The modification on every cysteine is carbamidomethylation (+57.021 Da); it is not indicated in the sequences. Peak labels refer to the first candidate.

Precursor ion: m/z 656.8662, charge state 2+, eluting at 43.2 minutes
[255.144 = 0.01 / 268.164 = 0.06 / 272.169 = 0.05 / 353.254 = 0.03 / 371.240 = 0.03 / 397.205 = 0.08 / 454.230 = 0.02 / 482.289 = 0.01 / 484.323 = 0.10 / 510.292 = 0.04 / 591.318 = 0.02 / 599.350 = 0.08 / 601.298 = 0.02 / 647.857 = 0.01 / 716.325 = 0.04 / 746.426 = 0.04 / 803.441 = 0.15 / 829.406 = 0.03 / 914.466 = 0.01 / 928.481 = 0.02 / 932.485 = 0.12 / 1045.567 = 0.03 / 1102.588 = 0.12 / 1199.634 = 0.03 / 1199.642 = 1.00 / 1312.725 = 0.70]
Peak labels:
m/z 272.169: y2
m/z 371.240: y3
m/z 484.323: y4
m/z 599.350: y5
m/z 803.441: y7
m/z 932.485: y8
m/z 1045.567: y9
m/z 1102.588: y10
m/z 1199.642: y11
m/z 268.164: b3
m/z 510.292: b5
m/z 829.406: b8
m/z 255.144: y2-NH3
m/z 914.466: y8-H2O
m/z 591.318: y11-H2O^2
m/z 647.857: precursor-H2O^2
m/z 1312.725: precursor
m/z 397.205: int PGLE
m/z 454.230: int PGLEG
m/z 601.298: int PGLEGF
Top candidate: IPGLEGFDIVPR
Posterior probability: 99%
Other possibilities: none
PTMs: none
Molecular formula: C61H97N15O17
Error: -0.6 ppm
Bonds covered: 9 of 11
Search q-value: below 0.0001
Protein: DegP/HtrA-family serine protease (CCNA_02846, A0A0H3CA51)
Position in protein: 88-99
Order taken from the database: G6-F7, P11-R12

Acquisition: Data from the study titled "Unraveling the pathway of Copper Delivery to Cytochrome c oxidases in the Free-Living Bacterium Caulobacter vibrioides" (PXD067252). Organism of origin: Caulobacter vibrioides NA1000. Conditions of this sample: strain: NA1000; material: whole cells. The digest was prepared with trypsin. Instrument for these spectra: timsTOF Pro.